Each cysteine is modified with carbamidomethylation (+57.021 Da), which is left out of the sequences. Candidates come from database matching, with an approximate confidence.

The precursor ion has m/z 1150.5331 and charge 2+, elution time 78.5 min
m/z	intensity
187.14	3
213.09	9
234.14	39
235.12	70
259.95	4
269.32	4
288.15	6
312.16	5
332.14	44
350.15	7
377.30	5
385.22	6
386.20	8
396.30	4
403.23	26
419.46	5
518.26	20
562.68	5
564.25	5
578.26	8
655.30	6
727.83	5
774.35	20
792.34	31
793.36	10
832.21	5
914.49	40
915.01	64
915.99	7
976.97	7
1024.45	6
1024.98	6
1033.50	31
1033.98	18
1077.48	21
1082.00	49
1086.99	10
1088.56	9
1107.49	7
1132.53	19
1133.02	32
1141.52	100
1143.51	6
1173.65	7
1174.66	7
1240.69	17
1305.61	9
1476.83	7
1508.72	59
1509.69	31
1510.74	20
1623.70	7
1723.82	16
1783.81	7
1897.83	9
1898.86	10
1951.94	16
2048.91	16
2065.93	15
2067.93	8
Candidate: HPDVEVDGFSELRWDDQQK
Estimated confidence: 0.99
Mass error: +0.5 ppm
Matched intensity: 55%
Neutral mass: 2299.052 Da
Order not shown by the fragments: V4-E5, V6-D7, G8-E11, L12-D15
Fragment ions: precursor-H2O 2+ at 1141.52, b2 at 235.12, y12 at 1508.72, y18 2+ at 1082.00, b3-H2O at 332.14, b7 at 792.34, y17 2+ at 1033.50, y3 at 403.23, b18 2+ at 1077.48, b7-H2O at 774.35, y4 at 518.26, y17-NH3 at 2048.91, y17 at 2065.93, y8 at 1088.56, internal PD at 213.09, b16 at 1897.83, b5 at 578.26, y3-NH3 at 386.20, b3 at 350.15, y3-H2O at 385.22, y17-NH3 2+ at 1024.98, internal PDVEVD at 655.30, internal PDV at 312.16

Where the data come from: This sample is of Homo sapiens origin. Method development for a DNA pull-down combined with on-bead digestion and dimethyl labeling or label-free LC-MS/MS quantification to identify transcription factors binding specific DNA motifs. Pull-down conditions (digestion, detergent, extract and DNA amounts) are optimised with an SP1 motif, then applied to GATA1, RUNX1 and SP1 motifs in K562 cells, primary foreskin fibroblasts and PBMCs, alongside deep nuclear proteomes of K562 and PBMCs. Sample details: treatment: SP1 motif DNA; method: label-free; reduction/alkylation: DTT and iodoacetamide. Protease for the digest: trypsin. Fragmentation method: HCD.